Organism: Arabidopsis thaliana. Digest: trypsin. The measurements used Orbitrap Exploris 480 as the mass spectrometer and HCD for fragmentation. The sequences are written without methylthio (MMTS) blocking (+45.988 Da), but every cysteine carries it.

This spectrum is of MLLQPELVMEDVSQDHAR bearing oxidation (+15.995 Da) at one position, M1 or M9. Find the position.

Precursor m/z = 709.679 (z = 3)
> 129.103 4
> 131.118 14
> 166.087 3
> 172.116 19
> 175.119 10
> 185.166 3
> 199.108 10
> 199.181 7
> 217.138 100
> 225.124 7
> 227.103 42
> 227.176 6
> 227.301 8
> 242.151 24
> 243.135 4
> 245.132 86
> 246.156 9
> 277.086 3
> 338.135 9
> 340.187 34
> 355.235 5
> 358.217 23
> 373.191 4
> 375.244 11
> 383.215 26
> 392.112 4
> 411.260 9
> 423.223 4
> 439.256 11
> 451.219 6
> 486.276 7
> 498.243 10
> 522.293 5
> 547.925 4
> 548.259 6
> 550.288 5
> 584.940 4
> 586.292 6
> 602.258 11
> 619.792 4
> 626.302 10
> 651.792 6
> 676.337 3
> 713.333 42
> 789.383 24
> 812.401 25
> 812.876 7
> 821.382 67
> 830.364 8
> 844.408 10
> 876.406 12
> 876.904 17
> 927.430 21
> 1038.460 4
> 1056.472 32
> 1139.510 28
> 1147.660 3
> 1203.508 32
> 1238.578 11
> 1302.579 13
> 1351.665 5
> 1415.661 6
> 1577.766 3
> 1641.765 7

What is seen for b_2 at 245.132, y_14++ at 821.382 and y_10 at 1203.508 fits M9 and does not fit M1. The site is M9: MLLQPELVM(+15.99)EDVSQDHAR.

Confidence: 99%
Ion assignments:
* 175.119 = y_1
* 199.108 = PE-CO internal
* 199.181 = LL-CO internal
* 217.138 = a_2
* 225.124 = EL-H2O internal
* 227.103 = PE internal
* 227.176 = LL internal
* 242.151 = LQ internal
* 243.135 = EL internal
* 245.132 = b_2
* 246.156 = y_2
* 277.086 = M(+15.99)E internal
* 340.187 = PEL internal
* 355.235 = LLQ internal
* 358.217 = b_3
* 383.215 = y_3
* 392.112 = M(+15.99)ED internal
* 439.256 = PELV internal
* 486.276 = b_4
* 498.243 = y_4
* 586.292 = PELVM(+15.99) internal
* 602.258 = y_10++
* 619.792 = y_11-CH4SO++
* 626.302 = y_5
* 651.792 = y_11++
* 713.333 = y_6
* 789.383 = y_14-CH4SO++
* 812.401 = y_7
* 812.876 = y_14-NH3++
* 821.382 = y_14++
* 876.406 = y_15-H2O++
* 876.904 = y_15-NH3++
* 927.430 = y_8
* 1038.460 = y_9-H2O
* 1056.472 = y_9
* 1139.510 = y_10-CH4SO
* 1203.508 = y_10
* 1238.578 = y_11-CH4SO
* 1302.579 = y_11
* 1351.665 = y_12-CH4SO
* 1415.661 = y_12
* 1577.766 = y_14-CH4SO
* 1641.765 = y_14